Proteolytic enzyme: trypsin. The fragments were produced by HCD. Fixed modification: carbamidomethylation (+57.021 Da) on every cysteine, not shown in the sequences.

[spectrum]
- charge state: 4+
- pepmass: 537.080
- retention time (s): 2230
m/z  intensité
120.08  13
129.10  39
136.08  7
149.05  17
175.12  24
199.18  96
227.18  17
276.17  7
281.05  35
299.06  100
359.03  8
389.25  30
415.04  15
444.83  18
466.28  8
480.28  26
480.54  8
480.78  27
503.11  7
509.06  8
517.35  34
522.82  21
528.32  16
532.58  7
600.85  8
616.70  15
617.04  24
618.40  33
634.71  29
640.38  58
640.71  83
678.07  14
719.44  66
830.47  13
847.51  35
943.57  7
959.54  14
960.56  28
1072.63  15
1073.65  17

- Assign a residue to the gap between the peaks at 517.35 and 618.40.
  The peaks are 101.05 apart, matching threonine (T) with residue mass 101.05.

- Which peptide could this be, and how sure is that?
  {"LLAKNRQTFLLQTTKLTR": 0.99}

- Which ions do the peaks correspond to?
  y1 175.12 | y2 276.17 | y3 389.25 | y4 517.35 | y5 618.40 | y6 719.44 | y7 847.51 | y15+++ 616.70 | y16+++ 640.38 | y16++++ 480.54 | y17+++ 678.07 | b2 227.18 | b9 1072.63 | y7-NH3 830.47 | a2 199.18 | parent-H2O++++ 532.58 | Imm-F 120.08 | y15+++ isotope 617.04 | y16+++ isotope 640.71